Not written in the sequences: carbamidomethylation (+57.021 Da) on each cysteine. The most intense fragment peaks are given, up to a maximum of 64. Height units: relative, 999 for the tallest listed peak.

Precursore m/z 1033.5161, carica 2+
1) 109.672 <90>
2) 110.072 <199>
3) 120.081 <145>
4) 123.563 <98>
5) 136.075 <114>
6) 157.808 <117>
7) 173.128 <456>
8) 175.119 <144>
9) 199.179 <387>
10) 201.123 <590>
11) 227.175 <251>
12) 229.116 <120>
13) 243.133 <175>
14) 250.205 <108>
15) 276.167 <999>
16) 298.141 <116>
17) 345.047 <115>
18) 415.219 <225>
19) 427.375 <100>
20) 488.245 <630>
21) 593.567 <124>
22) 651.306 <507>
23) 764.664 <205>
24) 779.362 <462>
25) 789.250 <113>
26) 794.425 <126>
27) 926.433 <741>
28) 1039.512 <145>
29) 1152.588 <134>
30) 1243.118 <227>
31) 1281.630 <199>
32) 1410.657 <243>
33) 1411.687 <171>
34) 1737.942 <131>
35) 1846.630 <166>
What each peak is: 175.12 (y1), 276.17 (y2), 488.25 (y4), 651.31 (y5), 779.36 (y6), 926.43 (y7), 1039.51 (y8), 1152.59 (y9), 1281.63 (y10), 201.12 (b2), 415.22 (b4), 173.13 (a2), 199.18 (internal LL-CO), 227.18 (internal LL), 229.12 (internal DL), 243.13 (internal EL), 120.08 (immonium F), 136.08 (immonium Y)
Possible sequences:
1. SLVDLQEELLFQYPDTR | highly likely
Calculated monoisotopic mass: 2065.0368 Da
Error: -9.3 ppm
Intensity explained: 72%
Cleavages seen: 11 of 16
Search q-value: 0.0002
Source protein: Protein AATF (Aatf, Q9JKX4)
Location: 255-271
Protein's organism: Mus musculus
Neutral mass: 2065.018 Da

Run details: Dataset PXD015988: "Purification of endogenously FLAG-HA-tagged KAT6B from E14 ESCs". The sample originates from Mus musculus. Sample details: strain: E14 embryonic stem cells; material: nuclear extract; genotype: endogenous N-terminal FLAG-HA-tagged Kat6b; treatment: FLAG affinity purification, bait KAT6B; extract: anti-FLAG pull-down eluate, in-gel trypsin digest. Proteolytic enzyme: trypsin. Run on Orbitrap Fusion Lumos, fragmented with HCD.